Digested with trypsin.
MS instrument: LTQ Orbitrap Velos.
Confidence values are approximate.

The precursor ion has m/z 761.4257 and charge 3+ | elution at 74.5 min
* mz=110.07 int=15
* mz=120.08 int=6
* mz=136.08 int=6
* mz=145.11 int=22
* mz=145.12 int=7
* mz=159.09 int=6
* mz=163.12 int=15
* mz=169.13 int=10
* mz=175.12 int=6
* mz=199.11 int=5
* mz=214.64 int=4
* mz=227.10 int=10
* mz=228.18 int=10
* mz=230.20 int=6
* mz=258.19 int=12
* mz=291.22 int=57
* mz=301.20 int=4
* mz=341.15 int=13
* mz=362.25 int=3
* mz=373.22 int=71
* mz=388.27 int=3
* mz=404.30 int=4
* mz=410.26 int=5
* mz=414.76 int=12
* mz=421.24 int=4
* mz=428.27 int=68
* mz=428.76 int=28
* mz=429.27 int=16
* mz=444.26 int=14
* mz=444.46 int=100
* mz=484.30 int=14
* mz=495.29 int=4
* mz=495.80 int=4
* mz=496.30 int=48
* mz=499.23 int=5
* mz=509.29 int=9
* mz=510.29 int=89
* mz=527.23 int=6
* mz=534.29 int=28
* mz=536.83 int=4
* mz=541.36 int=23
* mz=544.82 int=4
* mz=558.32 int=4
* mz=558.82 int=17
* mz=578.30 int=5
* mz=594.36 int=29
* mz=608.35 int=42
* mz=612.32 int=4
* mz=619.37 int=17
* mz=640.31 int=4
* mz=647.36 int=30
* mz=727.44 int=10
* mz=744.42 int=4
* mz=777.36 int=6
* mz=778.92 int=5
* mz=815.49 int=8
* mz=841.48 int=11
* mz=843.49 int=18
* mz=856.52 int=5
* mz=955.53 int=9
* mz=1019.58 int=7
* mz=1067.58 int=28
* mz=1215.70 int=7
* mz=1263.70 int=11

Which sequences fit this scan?
[+144.1021]-LDPNK[+144.1021]YPVPENWLHK[+144.1021]
Match probability: 0.99

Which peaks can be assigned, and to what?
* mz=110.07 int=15 [immonium H]
* mz=120.08 int=6 [?]
* mz=136.08 int=6 [immonium Y]
* mz=145.11 int=22 [?]
* mz=145.12 int=7 [?]
* mz=159.09 int=6 [immonium W]
* mz=163.12 int=15 [?]
* mz=169.13 int=10 [?]
* mz=175.12 int=6 [?]
* mz=199.11 int=5 [int PE-CO]
* mz=214.64 int=4 [y2^2+]
* mz=227.10 int=10 [int PE]
* mz=228.18 int=10 [?]
* mz=230.20 int=6 [a1]
* mz=258.19 int=12 [b1]
* mz=291.22 int=57 [y1]
* mz=301.20 int=4 [?]
* mz=341.15 int=13 [int PEN]
* mz=362.25 int=3 [?]
* mz=373.22 int=71 [b2]
* mz=388.27 int=3 [?]
* mz=404.30 int=4 [?]
* mz=410.26 int=5 [y2-H2O]
* mz=414.76 int=12 [?]
* mz=421.24 int=4 [y5^2+]
* mz=428.27 int=68 [y2]
* mz=428.76 int=28 [b5^2+]
* mz=429.27 int=16 [?]
* mz=444.26 int=14 [?]
* mz=444.46 int=100 [?]
* mz=484.30 int=14 [int PNK[+144.1021]]
* mz=495.29 int=4 [?]
* mz=495.80 int=4 [?]
* mz=496.30 int=48 [?]
* mz=499.23 int=5 [?]
* mz=509.29 int=9 [?]
* mz=510.29 int=89 [b6^2+]
* mz=527.23 int=6 [int PENW]
* mz=534.29 int=28 [y7^2+]
* mz=536.83 int=4 [?]
* mz=541.36 int=23 [y3]
* mz=544.82 int=4 [?]
* mz=558.32 int=4 [?]
* mz=558.82 int=17 [b7^2+]
* mz=578.30 int=5 [?]
* mz=594.36 int=29 [?]
* mz=608.35 int=42 [b8^2+]
* mz=612.32 int=4 [?]
* mz=619.37 int=17 [?]
* mz=640.31 int=4 [int PENWL]
* mz=647.36 int=30 [int PNK[+144.1021]Y]
* mz=727.44 int=10 [y4]
* mz=744.42 int=4 [?]
* mz=777.36 int=6 [?]
* mz=778.92 int=5 [?]
* mz=815.49 int=8 [?]
* mz=841.48 int=11 [y5]
* mz=843.49 int=18 [int PNK[+144.1021]YPV]
* mz=856.52 int=5 [b5]
* mz=955.53 int=9 [y13^2+]
* mz=1019.58 int=7 [b6]
* mz=1067.58 int=28 [y7]
* mz=1215.70 int=7 [b8]
* mz=1263.70 int=11 [y9]